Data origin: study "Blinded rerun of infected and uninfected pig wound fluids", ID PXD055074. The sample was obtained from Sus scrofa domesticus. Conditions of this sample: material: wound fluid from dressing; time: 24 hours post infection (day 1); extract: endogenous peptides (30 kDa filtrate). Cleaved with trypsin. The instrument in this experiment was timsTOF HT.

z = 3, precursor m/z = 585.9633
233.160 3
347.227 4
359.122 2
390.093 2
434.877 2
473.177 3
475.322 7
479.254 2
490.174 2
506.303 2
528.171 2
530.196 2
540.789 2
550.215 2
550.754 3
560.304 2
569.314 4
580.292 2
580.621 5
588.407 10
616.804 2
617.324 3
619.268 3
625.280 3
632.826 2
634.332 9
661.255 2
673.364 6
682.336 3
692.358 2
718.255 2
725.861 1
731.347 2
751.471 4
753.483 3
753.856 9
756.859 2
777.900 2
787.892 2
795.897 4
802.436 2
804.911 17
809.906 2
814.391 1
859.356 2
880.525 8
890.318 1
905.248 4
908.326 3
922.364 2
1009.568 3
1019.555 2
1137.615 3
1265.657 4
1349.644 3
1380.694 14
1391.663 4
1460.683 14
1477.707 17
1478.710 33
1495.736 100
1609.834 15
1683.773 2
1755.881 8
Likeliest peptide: FIDNEEQEYIKTVK (very strong, 99%)
PTMs: none; Calculated monoisotopic mass: 1754.8727 Da; Error: -2.6 ppm; Intensity explained: 64%; Cleavages seen: 9 of 13; Termini: one end was not made by the enzyme; Order taken from the database: N4-E5, E6-Q7, T12-K14
Peak identities:
233.160 3 ?
347.227 4 y3
359.122 2 internal DNE
390.093 2 ?
434.877 2 ?
473.177 3 ?
475.322 7 y4
479.254 2 ?
490.174 2 ?
506.303 2 ?
528.171 2 ?
530.196 2 ?
540.789 2 ?
550.215 2 internal EQEY
550.754 3 ?
560.304 2 y9-18^2
569.314 4 y9^2
580.292 2 precursor-17^3
580.621 5 ?
588.407 10 y5
616.804 2 ?
617.324 3 ?
619.268 3 b5
625.280 3 ?
632.826 2 ?
634.332 9 ?
661.255 2 ?
673.364 6 ?
682.336 3 y11-17^2
692.358 2 ?
718.255 2 ?
725.861 1 ?
731.347 2 ?
751.471 4 y6
753.483 3 ?
753.856 9 ?
756.859 2 ?
777.900 2 ?
787.892 2 ?
795.897 4 y13-18^2
802.436 2 ?
804.911 17 y13^2
809.906 2 ?
814.391 1 ?
859.356 2 b7-17
880.525 8 y7
890.318 1 ?
905.248 4 ?
908.326 3 ?
922.364 2 ?
1009.568 3 ?
1019.555 2 ?
1137.615 3 y9
1265.657 4 ?
1349.644 3 ?
1380.694 14 y11
1391.663 4 b11-18
1460.683 14 ?
1477.707 17 y12-18
1478.710 33 y12-17
1495.736 100 y12
1609.834 15 ?
1683.773 2 ?
1755.881 8 precursor